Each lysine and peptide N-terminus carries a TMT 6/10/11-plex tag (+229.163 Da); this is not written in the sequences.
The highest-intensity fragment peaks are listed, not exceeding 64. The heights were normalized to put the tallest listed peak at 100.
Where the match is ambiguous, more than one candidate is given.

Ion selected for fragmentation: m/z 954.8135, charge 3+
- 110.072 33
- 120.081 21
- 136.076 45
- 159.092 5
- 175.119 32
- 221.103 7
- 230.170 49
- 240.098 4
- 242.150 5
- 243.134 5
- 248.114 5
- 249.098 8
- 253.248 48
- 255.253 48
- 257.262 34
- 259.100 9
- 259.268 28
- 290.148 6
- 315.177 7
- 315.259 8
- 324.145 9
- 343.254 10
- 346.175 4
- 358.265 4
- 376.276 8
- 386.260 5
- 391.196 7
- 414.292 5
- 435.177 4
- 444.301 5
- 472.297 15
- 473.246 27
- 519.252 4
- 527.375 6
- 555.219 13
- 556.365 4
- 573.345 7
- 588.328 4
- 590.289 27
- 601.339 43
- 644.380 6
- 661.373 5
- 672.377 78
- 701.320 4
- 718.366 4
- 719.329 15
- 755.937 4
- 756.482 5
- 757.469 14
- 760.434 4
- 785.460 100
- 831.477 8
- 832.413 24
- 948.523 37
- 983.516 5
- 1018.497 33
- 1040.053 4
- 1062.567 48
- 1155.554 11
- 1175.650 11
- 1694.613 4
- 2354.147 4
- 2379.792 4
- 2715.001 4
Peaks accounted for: 175.119 (y1 +R), 290.148 (y2 +D), 391.196 (y3 +T), 519.252 (y4 +Q), 590.289 (y5 +A), 719.329 (y6 +E), 832.413 (y7 +L), 1018.497 (y8 +W), 1155.554 (y9 +H), 343.254 (b1 +L), 472.297 (b2 +E), 601.339 (b3 +E), 672.377 (b4 +A), 785.460 (b5 +L), 948.523 (b6 +Y), 1062.567 (b7 +N), 1175.650 (b8 +I), 701.320 (y6-H2O), 315.259 (a1), 444.301 (a2), 573.345 (a3), 644.380 (a4), 757.469 (a5), 242.150 (int IQ), 243.134 (int LE), 324.145 (int HW), 110.072 (imm H), 120.081 (imm F), 136.076 (imm Y), 159.092 (imm W), 230.170 (tag ion)
Candidate: LEEALYNIQFEQHWLEAQTDR - 99%
Mods: only the fixed ones; Molecular formula: C126[13C]4H193N32[15N]O40; Monoisotopic mass: 2861.4187 Da; Mass error: -0.0 ppm; Backbone bonds with an ion: 17 of 20; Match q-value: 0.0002; Protein: GOLD domain-containing protein (KIW84_020064, A0A9D4Y8P1); Location: 142-162; Protein's organism: Pisum sativum; Stretches of unproven order: Q9-Q12

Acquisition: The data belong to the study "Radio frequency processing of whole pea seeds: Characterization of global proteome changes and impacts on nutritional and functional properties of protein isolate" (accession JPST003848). Organism: Lathyrus oleraceus subsp. oleraceus. Experimental condition: material: seed protein isolate. Digestion: trypsin. MS/MS acquired on Q Exactive.